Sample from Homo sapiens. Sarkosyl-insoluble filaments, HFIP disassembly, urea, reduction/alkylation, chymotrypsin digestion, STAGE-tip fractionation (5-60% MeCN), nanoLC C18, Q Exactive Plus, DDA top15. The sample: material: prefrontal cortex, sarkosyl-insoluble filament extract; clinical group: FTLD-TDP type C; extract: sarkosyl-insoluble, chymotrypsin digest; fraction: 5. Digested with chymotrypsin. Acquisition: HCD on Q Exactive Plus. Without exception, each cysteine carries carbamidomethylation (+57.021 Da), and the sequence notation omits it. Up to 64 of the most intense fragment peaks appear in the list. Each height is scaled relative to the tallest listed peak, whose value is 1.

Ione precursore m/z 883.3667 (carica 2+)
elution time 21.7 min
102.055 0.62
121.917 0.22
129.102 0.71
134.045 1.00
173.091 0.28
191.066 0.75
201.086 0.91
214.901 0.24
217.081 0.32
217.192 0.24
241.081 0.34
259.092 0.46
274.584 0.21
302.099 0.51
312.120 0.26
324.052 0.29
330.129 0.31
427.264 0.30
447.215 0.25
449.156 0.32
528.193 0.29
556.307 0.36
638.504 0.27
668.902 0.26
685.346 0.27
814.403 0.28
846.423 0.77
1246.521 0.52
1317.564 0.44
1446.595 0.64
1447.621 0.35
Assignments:
- 134.045: y1 +D
- 191.066: y2 +G
- 449.156: y4 +EE
- 427.264: b4
- 556.307: b5 +E
- 685.346: b6 +E
- 814.403: b7 +E
- 1246.521: b11
- 1317.564: b12 +A
- 1446.595: b13 +E
- 302.099: y3-H2O
- 173.091: int AE-CO
- 201.086: int AE
- 217.081: int ES
- 241.081: int EE-H2O
- 259.092: int EE
- 312.120: int AEE-H2O
- 330.129: int AEE
- 102.055: immonium E
Candidate: LKNAEEESESEAEEGD [0.99]
Theoretical neutral mass: 1764.7174 Da
Intensity explained: 68%
Cleavages seen: 9 of 15
Observed mass: 1764.719 Da
Order taken from the database: L1-A4, S8-E11